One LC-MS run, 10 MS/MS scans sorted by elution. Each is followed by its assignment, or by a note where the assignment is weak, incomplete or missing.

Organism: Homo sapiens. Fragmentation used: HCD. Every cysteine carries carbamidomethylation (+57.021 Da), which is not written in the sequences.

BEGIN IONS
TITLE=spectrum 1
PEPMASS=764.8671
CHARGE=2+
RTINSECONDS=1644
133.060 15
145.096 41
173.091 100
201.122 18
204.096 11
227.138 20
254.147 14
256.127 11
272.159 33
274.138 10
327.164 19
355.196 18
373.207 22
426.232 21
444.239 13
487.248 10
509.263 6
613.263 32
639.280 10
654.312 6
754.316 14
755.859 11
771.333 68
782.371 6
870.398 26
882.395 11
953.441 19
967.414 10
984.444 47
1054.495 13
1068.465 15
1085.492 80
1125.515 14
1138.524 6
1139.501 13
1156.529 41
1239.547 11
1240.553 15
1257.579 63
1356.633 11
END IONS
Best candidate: TAVTATNVSAHGSQAN
Match confidence: confident
Identified fragments: 133.060 is y1, 145.096 is a2, 173.091 is b2, 201.122 is int(VT), 204.096 is y2, 254.147 is b3-H2O, 256.127 is int(TAT-H2O), 272.159 is b3, 274.138 is int(TAT), 355.196 is b4-H2O, 373.207 is b4, 426.232 is b5-H2O, 444.239 is b5, 613.263 is y6, 654.312 is b14-H2O++, 755.859 is prec-H2O++, 771.333 is y8, 870.398 is y9, 967.414 is y10-NH3, 984.444 is y10, 1068.465 is y11-NH3, 1085.492 is y11, 1138.524 is y12-H2O, 1139.501 is y12-NH3, 1156.529 is y12, 1240.553 is y13-NH3, 1257.579 is y13, 1356.633 is y14

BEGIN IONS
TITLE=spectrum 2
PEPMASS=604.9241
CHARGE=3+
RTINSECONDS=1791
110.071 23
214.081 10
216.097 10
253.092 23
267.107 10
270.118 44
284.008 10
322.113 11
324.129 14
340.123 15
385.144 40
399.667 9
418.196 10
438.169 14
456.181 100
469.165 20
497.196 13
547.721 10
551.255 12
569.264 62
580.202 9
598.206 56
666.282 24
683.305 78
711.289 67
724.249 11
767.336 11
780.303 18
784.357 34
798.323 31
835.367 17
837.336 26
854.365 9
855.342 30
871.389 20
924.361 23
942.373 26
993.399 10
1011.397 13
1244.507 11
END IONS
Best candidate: SDHEELSGSSTNLADHN
Match confidence: confident
Identified fragments: 110.071 is immonium H, 216.097 is int(TN), 253.092 is y2-NH3, 267.107 is int(HE), 270.118 is y2, 322.113 is b3-H2O, 324.129 is int(ADH), 340.123 is b3, 385.144 is y3, 399.667 is b7++, 438.169 is y4-H2O, 456.181 is y4, 469.165 is b4, 551.255 is y5-H2O, 569.264 is y5, 580.202 is b5-H2O, 598.206 is b5, 666.282 is y6-NH3, 683.305 is y6, 711.289 is b6, 784.357 is y7, 798.323 is b7, 837.336 is b8-H2O, 854.365 is y8-NH3, 855.342 is b8, 871.389 is y8, 924.361 is b9-H2O, 942.373 is b9, 1011.397 is b10-H2O

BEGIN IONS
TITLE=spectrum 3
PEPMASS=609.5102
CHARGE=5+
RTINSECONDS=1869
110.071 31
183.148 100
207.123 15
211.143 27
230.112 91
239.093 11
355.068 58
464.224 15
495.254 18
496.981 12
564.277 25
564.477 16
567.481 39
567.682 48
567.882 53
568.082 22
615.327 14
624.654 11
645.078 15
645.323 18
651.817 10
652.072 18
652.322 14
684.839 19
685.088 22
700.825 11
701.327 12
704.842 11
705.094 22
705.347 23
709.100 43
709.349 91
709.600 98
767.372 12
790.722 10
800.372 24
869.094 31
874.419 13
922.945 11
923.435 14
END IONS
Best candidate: PIPPVHHLNHGPPLHATQHYGAHAPHPN
Match confidence: fairly confident
Identified fragments: 110.071 is immonium H, 183.148 is a2, 211.143 is b2, 230.112 is y2, 464.224 is y4, 567.481 is y26^5, 567.682 is y26^5 M+1, 567.882 is y26^5 M+2, 568.082 is y26^5 M+3, 700.825 is y13++, 701.327 is y13++ M+1, 800.372 is y8, 874.419 is y16++, 922.945 is y17++

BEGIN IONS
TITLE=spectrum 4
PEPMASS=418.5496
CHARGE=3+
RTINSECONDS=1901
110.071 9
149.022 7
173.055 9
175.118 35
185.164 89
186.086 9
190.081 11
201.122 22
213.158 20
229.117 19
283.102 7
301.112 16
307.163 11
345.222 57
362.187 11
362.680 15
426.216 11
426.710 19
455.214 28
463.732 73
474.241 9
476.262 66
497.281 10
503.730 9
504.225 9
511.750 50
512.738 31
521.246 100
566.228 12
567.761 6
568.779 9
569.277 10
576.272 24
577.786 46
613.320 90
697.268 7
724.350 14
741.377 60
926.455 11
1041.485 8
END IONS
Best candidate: VLDGQQHMGIR
Match confidence: confident
Identified fragments: 110.071 is immonium H, 173.055 is int(DG), 175.118 is y1, 185.164 is a2, 186.086 is int(GQ), 201.122 is int(LD-CO), 213.158 is b2, 229.117 is int(LD), 301.112 is int(DGQ), 307.163 is y5++, 345.222 is y3, 362.680 is y6-NH3++, 426.710 is y7-NH3++, 455.214 is b8++, 463.732 is y8++, 476.262 is y4, 521.246 is y9++, 568.779 is y10-H2O++, 569.277 is y10-NH3++, 577.786 is y10++, 613.320 is y5, 724.350 is y6-NH3, 741.377 is y6, 926.455 is y8, 1041.485 is y9

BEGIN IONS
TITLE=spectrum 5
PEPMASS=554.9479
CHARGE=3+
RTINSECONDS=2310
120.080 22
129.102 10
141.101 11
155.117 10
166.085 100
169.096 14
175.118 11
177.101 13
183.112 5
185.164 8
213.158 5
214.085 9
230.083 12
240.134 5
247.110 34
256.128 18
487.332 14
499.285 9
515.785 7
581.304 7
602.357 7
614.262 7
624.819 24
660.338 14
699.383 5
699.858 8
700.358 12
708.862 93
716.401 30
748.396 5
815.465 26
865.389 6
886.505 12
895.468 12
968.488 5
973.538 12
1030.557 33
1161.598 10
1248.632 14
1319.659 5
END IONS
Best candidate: VM(+15.99)PASMGSAVNDALKR
Match confidence: confident
Identified fragments: 141.101 is int(PA-CO), 169.096 is int(PA), 175.118 is y1, 183.112 is b2-CH4SO, 247.110 is b2, 256.128 is int(PAS), 487.332 is y4, 515.785 is y10++, 581.304 is y11++, 602.357 is y5, 624.819 is y12++, 660.338 is y13++, 699.858 is y14-H2O++, 700.358 is y14-H2O++ M+1, 708.862 is y14++, 716.401 is y6, 815.465 is y7, 886.505 is y8, 973.538 is y9, 1030.557 is y10, 1161.598 is y11, 1248.632 is y12, 1319.659 is y13

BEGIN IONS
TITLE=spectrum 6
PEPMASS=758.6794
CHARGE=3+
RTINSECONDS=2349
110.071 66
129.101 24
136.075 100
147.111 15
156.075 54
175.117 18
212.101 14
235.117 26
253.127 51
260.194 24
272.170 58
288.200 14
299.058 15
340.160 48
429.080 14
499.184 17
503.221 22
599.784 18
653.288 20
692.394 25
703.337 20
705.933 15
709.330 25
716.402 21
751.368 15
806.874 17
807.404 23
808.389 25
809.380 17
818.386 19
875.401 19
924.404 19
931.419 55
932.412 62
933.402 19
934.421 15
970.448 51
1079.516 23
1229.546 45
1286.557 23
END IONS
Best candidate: HVINQTGGYSDGLGGN(+0.98)SLYSPH
Match confidence: tentative
Also possible: HVIN(+0.98)QTGGYSDGLGGNSLYSPH (doubtful); HVINQ(+0.98)TGGYSDGLGGNSLYSPH (doubtful)
Too few site-determining ions to place the modification firmly.
Identified fragments (top candidate): 110.071 is immonium H, 136.075 is immonium Y, 156.075 is y1, 235.117 is y2-H2O, 253.127 is y2, 340.160 is y3, 503.221 is y4, 703.337 is y6, 807.404 is b8, 932.412 is y9, 1229.546 is b12, 1286.557 is y13-H2O

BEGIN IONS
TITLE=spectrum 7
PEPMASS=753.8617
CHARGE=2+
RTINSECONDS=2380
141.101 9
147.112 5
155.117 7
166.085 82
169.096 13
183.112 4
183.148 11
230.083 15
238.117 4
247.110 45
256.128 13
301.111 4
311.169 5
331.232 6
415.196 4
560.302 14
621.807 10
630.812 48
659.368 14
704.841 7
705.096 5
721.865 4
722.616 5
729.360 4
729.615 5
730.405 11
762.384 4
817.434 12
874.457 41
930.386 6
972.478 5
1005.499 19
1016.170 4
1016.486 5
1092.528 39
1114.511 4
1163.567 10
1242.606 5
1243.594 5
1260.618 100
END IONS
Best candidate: VM(+15.99)PASMGSAVNDALK
Match confidence: confident
Identified fragments: 141.101 is int(PA-CO), 147.112 is y1, 169.096 is int(PA), 183.112 is b2-CH4SO, 238.117 is int(PAS-H2O), 247.110 is b2, 256.128 is int(PAS), 301.111 is int(NDA), 331.232 is y3, 415.196 is b4, 560.302 is y5, 621.807 is y13-H2O++, 630.812 is y13++, 659.368 is y6, 721.865 is prec-CH4SO++, 730.405 is y7, 817.434 is y8, 874.457 is y9, 1005.499 is y10, 1092.528 is y11, 1163.567 is y12, 1242.606 is y13-H2O, 1243.594 is y13-NH3, 1260.618 is y13

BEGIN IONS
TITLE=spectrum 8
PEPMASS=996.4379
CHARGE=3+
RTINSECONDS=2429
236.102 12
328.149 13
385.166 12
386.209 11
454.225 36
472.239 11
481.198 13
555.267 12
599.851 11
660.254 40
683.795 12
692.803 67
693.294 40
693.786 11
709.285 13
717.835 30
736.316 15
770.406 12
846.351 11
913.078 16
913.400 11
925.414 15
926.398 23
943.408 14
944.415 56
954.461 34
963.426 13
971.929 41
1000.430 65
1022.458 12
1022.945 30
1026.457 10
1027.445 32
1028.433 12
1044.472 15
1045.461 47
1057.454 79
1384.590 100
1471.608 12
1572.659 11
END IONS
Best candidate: AN(+0.98)GSWQEAVTPSSVTSPTEGPGSVHSDTSN
Match confidence: leaning
Also possible: ANGSWQ(+0.98)EAVTPSSVTSPTEGPGSVHSDTSN (doubtful); ANGSWQEAVTPSSVTSPTEGPGSVHSDTSN with an M+1 precursor (doubtful)
Identified fragments (top candidate): 328.149 is int(PTE), 472.239 is int(PSSVT), 660.254 is y6, 683.795 is y14-H2O++, 692.803 is y14++, 736.316 is y15++, 846.351 is y8, 926.398 is b9-H2O, 944.415 is b9, 963.426 is y20-NH3++, 971.929 is y20++, 1000.430 is y10, 1022.458 is y21++, 1027.445 is b10-H2O, 1028.433 is b10-NH3, 1045.461 is b10, 1057.454 is y11, 1384.590 is y14, 1471.608 is y15, 1572.659 is y16

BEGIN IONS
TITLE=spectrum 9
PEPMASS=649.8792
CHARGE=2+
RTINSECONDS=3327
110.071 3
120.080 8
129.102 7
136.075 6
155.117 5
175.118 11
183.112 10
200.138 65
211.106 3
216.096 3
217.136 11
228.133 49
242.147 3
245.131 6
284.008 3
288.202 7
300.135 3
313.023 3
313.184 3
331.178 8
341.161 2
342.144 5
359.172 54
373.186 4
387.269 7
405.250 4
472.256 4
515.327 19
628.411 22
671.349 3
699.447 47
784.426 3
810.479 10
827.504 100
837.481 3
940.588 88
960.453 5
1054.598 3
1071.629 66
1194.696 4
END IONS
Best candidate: NLMIQAIQVLR
Match confidence: confident
Identified fragments: 175.118 is y1, 200.138 is a2, 211.106 is b2-NH3, 217.136 is int(LM-CO), 228.133 is b2, 242.147 is int(IQ), 245.131 is int(LM), 288.202 is y2, 313.184 is int(IQA), 331.178 is a3, 341.161 is b3-H2O, 342.144 is b3-NH3, 359.172 is b3, 373.186 is int(MIQ), 387.269 is y3, 472.256 is b4, 515.327 is y4, 628.411 is y5, 671.349 is b6, 699.447 is y6, 810.479 is y7-NH3, 827.504 is y7, 940.588 is y8, 1054.598 is y9-NH3, 1071.629 is y9

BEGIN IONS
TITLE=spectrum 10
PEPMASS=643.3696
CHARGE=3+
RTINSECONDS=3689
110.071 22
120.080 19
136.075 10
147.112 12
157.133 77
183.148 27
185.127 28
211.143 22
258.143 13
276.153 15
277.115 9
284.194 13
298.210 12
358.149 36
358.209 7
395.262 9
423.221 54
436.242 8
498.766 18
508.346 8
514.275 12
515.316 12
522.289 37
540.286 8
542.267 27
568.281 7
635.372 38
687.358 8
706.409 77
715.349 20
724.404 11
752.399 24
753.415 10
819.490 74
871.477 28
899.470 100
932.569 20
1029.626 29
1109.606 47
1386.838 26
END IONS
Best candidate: AIYGHPLFPLLALVFEK
Match confidence: confident
Identified fragments: 110.071 is immonium H, 120.080 is immonium F, 136.075 is immonium Y, 147.112 is y1, 157.133 is a2, 183.148 is int(PL-CO), 185.127 is b2, 211.143 is int(PL), 258.143 is y2-H2O, 276.153 is y2, 277.115 is int(FE), 284.194 is int(ALV), 298.210 is int(LLA), 358.149 is int(YGH), 358.209 is int(PLF), 395.262 is int(PLLA), 423.221 is y3, 498.766 is b9++, 508.346 is int(PLLAL), 514.275 is a5, 515.316 is y9++, 522.289 is y4, 542.267 is b5, 635.372 is y5, 706.409 is y6, 724.404 is a7, 752.399 is b7, 819.490 is y7, 871.477 is a8, 899.470 is b8, 932.569 is y8, 1029.626 is y9, 1109.606 is b10, 1386.838 is y12